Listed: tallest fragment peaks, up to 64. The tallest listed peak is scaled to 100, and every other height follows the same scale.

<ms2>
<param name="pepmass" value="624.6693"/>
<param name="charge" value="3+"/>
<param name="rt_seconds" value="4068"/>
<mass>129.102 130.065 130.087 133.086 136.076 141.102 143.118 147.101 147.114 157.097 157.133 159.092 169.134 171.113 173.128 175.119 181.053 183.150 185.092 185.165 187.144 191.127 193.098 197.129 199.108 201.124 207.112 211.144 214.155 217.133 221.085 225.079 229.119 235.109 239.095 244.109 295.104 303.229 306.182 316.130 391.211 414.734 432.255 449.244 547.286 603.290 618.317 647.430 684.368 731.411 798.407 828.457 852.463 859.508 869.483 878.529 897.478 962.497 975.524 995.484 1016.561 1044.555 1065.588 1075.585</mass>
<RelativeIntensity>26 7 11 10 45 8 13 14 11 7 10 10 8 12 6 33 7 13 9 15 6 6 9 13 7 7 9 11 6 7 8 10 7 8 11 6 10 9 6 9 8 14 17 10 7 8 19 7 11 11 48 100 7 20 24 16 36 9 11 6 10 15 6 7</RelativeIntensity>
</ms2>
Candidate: ERPTSLNVFPLADGTVR
Match confidence: very high, 99%
PTMs: none; Formula: C82H134N24O26; Calculated monoisotopic mass: 1870.9901 Da; Intensity explained: 41%; Bond coverage: 9 of 16; Order not fixed by the main ion series: E1-L6, G14-V16
Assigned peaks: [(175.119, "y1"), (414.734, "y8++"), (432.255, "y4"), (449.244, "b8++"), (547.286, "y5"), (618.317, "y6"), (684.368, "b6"), (731.411, "y7"), (798.407, "b7"), (828.457, "y8"), (869.483, "a8"), (897.478, "b8"), (975.524, "y9"), (1044.555, "b9")]

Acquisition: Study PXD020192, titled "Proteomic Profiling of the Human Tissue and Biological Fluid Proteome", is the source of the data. The sample originates from Homo sapiens. Conditions of this sample: material: frontal cortex; clinical group: normal. Protease: trypsin. Which instrument and fragmentation? Q Exactive HF and HCD.